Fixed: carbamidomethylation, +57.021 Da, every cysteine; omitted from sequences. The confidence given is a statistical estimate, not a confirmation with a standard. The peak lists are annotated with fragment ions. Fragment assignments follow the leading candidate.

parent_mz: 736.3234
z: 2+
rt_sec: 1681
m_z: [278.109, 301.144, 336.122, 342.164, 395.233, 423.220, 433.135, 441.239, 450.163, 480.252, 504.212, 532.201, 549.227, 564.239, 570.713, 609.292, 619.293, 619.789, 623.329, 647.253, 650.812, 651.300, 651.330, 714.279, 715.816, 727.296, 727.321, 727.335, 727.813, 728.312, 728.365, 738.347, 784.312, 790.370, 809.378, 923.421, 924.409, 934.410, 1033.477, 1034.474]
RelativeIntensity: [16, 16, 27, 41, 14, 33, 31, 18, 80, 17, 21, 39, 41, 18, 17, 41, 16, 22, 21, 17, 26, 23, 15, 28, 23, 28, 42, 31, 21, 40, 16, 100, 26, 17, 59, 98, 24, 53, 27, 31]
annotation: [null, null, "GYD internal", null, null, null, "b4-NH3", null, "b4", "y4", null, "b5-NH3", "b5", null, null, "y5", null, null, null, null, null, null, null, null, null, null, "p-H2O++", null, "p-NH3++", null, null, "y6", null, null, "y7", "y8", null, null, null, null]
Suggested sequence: NGYDVNAEESAFR (0.99)
PTMs: none
Mass error: -3.6 ppm
Bonds covered: 6 of 12
Stretches of unproven order: N1-D4, S10-R13

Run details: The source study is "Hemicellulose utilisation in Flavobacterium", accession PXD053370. Species sampled: Flavobacterium sp. F52. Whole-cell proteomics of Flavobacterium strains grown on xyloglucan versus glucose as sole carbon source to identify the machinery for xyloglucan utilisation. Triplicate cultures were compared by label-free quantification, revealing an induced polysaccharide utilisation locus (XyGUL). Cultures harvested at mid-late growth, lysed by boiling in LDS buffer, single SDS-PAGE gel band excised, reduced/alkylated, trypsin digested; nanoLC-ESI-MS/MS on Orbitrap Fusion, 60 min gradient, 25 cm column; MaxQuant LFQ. Conditions of this sample: material: whole cells; medium: minimal A medium with glucose. Proteins were proteolysed with trypsin. The peptides were measured on Orbitrap Fusion.